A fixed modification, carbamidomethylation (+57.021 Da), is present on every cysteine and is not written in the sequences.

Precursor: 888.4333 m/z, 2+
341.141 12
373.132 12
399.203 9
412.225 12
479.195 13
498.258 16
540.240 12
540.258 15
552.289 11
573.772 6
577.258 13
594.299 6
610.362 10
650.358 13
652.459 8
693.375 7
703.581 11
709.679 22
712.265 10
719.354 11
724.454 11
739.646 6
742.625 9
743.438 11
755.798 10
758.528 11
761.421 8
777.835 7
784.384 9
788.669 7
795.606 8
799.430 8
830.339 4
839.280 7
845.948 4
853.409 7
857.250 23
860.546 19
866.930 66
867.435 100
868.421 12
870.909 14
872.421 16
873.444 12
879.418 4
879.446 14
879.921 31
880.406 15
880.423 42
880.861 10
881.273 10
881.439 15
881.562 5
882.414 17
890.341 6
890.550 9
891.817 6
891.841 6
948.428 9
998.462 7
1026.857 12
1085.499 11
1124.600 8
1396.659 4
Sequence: HAK[+43.0058]DVVSDLIDSFMR
Posterior probability: 40%
Annotation:
540.258	y4
881.439	y7
1396.659	y12
784.384	y13^2
594.299	b5
693.375	b6
577.258	b5-NH3
552.289	b10-H2O^2
879.446	prec-H2O^2
879.921	prec-NH3^2
880.423	prec-NH3^2 iso1

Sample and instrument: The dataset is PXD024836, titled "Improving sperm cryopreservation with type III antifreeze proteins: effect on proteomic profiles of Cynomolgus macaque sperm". Experimental condition: organism: Macaca fascicularis; material: sperm. The peptides result from digestion with trypsin. The instrument used was timsTOF Pro.